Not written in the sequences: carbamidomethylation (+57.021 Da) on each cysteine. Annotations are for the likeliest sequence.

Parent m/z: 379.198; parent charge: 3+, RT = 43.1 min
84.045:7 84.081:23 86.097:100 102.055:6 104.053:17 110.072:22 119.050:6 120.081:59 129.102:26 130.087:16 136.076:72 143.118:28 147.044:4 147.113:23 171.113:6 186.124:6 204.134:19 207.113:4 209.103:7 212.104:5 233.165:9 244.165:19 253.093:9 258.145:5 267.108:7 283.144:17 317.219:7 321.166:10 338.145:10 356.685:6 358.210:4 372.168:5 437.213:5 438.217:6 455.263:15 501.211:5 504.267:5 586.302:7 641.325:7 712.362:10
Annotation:
y1 147.113
y4 504.267
y5 641.325
y5(2+) 321.166
y6 712.362
y6(2+) 356.685
y7(2+) 438.217
y1-H2O 129.102
y1-NH3 130.087
y2-H2O 258.145
a2 233.165
int. AH 209.103
int. HE 267.108
int. AHE 338.145
int. YAH 372.168
int. AHEV 437.213
int. YAHE 501.211
Imm-E-H2O 84.045
Imm-K-NH3 84.081
Imm-L/I 86.097
Imm-E 102.055
Imm-H 110.072
Imm-F 120.081
Imm-Y 136.076
Peptide matches:
  IFYAHEVEK (firm)
Mods: none
Calculated monoisotopic mass: 1134.5710 Da
Matched intensity: 72%
Cleavages seen: 5 of 8
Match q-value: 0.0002
Precursor neutral mass: 1134.572 Da

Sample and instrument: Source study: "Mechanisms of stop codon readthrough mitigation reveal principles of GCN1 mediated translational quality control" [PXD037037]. Species in the dataset: Caenorhabditis elegans and Homo sapiens. The study examines how metazoan cells clear proteins made by stop codon readthrough into the 3′UTR, involving the BAG6 chaperone complex and the ribosome collision sensor GCN1. Proteomics covers affinity pull-downs (GFP-Trap interactome and mRNA pull-down of a YFP reporter) from C. elegans and samples from human HEK293 cells. Proteins were proteolysed with trypsin. Acquisition: HCD on Q Exactive HF.